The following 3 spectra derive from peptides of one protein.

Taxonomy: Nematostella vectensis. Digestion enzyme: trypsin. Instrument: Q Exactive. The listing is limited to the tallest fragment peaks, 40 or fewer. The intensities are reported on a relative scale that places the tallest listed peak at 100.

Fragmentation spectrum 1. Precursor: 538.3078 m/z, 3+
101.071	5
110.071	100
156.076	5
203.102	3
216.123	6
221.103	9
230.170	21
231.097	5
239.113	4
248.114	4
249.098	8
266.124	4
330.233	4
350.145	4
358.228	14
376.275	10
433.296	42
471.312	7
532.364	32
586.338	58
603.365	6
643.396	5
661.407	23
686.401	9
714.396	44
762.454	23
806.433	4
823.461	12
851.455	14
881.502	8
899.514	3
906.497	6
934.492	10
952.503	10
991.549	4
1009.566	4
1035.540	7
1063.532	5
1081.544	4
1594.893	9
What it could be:
1) (tmt)-QIDQHTEVGK(tmt) (prob. 0.99)
What each peak is: H immonium 110.071, b3 586.338, b4 714.396, y2 433.296, y3 532.364, y4 661.407, y5 762.454, tag ion 230.170, b1 358.228, b5 851.455, a5 823.461, b6-H2O 934.492, b6 952.503, y1 376.275, internal-HT-H2O 221.103, a4 686.401, y6-H2O 881.502, b2 471.312, y4-H2O 643.396, Q immonium 101.071, b7-H2O 1063.532, internal-TE 231.097, b7 1081.544, internal-QH 266.124, internal-HT 239.113, a1 330.233, y7-H2O 1009.566, internal-TE-CO 203.102, y6 899.514

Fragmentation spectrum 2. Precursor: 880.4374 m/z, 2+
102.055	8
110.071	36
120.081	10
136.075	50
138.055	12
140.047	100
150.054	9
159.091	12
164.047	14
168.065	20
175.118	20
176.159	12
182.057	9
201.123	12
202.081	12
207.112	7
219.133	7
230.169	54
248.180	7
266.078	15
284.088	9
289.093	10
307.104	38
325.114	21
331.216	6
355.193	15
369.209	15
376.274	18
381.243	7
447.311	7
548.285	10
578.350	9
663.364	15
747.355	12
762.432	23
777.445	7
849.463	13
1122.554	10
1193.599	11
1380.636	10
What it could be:
1) (tmt)-TQGFVSSEGAYANSL (prob. 0.99)
What each peak is: tag ion 230.169, Y immonium 136.075, b5 762.432, b4 663.364, b6 849.463, y2-H2O 201.123, b10 1193.599, F immonium 120.081, b9 1122.554, E immonium 102.055, y2 219.133, b1 331.216

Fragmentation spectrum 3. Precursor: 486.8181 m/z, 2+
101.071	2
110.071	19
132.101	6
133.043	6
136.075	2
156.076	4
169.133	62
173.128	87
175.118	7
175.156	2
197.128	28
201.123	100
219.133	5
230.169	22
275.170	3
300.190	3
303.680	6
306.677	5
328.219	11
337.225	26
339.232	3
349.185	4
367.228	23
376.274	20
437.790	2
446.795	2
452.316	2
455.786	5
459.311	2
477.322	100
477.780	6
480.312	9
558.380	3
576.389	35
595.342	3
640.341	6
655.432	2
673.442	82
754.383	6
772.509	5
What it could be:
1) TVVPVTK(tmt) (prob. 0.98)
What each peak is: y2 477.322, b2 201.123, a2 173.128, y4 673.442, internal-VP-CO 169.133, y3 576.389, internal-VP 197.128, y4++ 337.225, tag ion 230.169, y1 376.274, y4-H2O++ 328.219, y5 772.509, b3 300.190, y3-H2O 558.380, y4-H2O 655.432, y2-H2O 459.311

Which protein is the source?
Agmatine deiminase (NEMVEDRAFT_v1g201408, A7RSD4).

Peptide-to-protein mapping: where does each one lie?
TQGFVSSEGAYANSL (248-262), TVVPVTK (293-299), QIDQHTEVGK (316-325).

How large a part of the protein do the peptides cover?
32 of 363 residues, which is 9%.